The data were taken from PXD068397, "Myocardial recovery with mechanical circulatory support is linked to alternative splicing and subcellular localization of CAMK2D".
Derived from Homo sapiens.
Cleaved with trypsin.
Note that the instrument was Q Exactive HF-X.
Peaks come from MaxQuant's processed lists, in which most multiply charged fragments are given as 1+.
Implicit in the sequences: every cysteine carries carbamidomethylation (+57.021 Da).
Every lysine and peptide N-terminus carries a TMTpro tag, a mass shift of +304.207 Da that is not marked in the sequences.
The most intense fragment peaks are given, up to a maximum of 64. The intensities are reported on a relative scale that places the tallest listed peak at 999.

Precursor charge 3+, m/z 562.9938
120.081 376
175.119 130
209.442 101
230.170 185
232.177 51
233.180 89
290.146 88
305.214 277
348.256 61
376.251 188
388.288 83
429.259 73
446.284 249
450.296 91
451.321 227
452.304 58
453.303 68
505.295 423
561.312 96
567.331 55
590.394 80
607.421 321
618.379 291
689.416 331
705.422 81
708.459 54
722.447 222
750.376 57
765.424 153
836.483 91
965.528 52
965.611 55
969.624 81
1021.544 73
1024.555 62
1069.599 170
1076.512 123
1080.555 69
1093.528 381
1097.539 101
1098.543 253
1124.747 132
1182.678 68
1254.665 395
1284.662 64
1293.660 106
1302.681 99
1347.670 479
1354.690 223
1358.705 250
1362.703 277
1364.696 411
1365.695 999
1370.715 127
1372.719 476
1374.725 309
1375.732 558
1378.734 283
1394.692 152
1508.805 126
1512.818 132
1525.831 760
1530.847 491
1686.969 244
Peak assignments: 120.081: imm. F, 305.214: tag ion, 348.256: a1, 376.251: b1, 451.321: y1, 505.295: b2, 607.421: y2, 618.379: b3, 689.416: b4, 705.422: y3-NH3, 722.447: y3, 836.483: b5, 965.528: b6, 1069.599: y6, 1080.555: b7, 1182.678: y7, 1686.969: prec
Assignment: AEIAFEDRK - 99%
Modified residues: only the fixed ones; Theoretical neutral mass: 1685.9598 Da; Mass error: -0.1 ppm; Matched intensity: 26%; Backbone bonds with an ion: 8 of 8; Protein match: Filamin-C (FLNC, Q14315); Measured neutral mass: 1685.960 Da; Residues the ladder does not order: none